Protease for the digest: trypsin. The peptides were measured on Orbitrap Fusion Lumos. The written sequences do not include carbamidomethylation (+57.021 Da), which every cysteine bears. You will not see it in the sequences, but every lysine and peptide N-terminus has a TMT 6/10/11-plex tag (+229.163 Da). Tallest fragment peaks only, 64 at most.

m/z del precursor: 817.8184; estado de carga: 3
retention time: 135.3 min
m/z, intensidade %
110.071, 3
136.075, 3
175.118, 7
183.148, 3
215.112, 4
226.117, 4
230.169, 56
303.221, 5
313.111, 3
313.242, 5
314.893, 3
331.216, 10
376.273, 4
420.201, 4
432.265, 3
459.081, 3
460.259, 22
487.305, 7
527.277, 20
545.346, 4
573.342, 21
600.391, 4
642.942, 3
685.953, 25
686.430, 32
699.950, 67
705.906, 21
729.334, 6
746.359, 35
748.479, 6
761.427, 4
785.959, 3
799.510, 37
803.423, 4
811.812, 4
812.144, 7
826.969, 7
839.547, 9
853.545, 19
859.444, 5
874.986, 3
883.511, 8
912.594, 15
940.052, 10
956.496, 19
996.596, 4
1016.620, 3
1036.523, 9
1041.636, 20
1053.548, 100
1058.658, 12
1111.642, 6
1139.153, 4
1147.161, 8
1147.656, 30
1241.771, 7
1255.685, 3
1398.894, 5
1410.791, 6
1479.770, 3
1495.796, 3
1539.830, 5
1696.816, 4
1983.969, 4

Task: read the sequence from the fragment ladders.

The precursor appears at m/z 817.8184 with charge 3+; its neutral mass is 2450.433 Da.

We read the y series from the C-terminus, starting from water plus a proton (19.018):
y1 175.118: +156.100 = R
y(n) 420.201: +245.083 = a gap (could be M + N, in either order)
y(n) 746.359: +326.158 = residues left unassigned
y(n) 859.444: +113.085 = L/I
y(n) 956.496: +97.052 = P
y(n) 1053.548: +97.052 = P
Final y -> MH+: 1397.89 = residues left unassigned

b series (read from the N-terminus; start 1.007, a proton):
b1 331.216: +330.209 = T with the terminal +229.16
b2 460.259: +129.043 = E
b3 573.342: +113.083 = L/I
b4 686.430: +113.088 = L/I
b5 799.510: +113.080 = L/I
b6 912.594: +113.084 = L/I
b7 1041.636: +129.042 = E
b8 1398.894: +357.258 = K(+229.16)

Sequence with mass gaps: TELLLLEKPPL(326.158 Da)(245.083 Da)R. Each L may be isoleucine.

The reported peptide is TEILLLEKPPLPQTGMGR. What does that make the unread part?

The gap of 326.158 is PQT, calculated 326.159.
The gap of 245.083 is GMG, calculated 245.083.
The peptide's calculated mass is 2450.434 Da.

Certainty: 0.99
Peak labels: 175.118 -> y1, 215.112 -> y2-NH3, 226.117 -> int PQ, 230.169 -> cleaved tag, 303.221 -> a1, 331.216 -> b1, 420.201 -> y4, 432.265 -> a2, 460.259 -> b2, 487.305 -> int EK, 527.277 -> y10^2, 545.346 -> a3, 573.342 -> b3, 600.391 -> int LEK, 686.430 -> b4, 699.950 -> b8^2, 705.906 -> y11^2, 729.334 -> y7-NH3, 746.359 -> y7, 748.479 -> b9^2, 761.427 -> y12-H2O^2, 799.510 -> b5, 811.812 -> prec-H2O^3, 812.144 -> prec-NH3^3, 826.969 -> y13^2, 853.545 -> b11^2, 859.444 -> y8, 883.511 -> y14^2, 912.594 -> b6, 940.052 -> y15^2, 956.496 -> y9, 996.596 -> y16^2, 1016.620 -> b14^2, 1036.523 -> y10-NH3, 1041.636 -> b7, 1053.548 -> y10, 1398.894 -> b8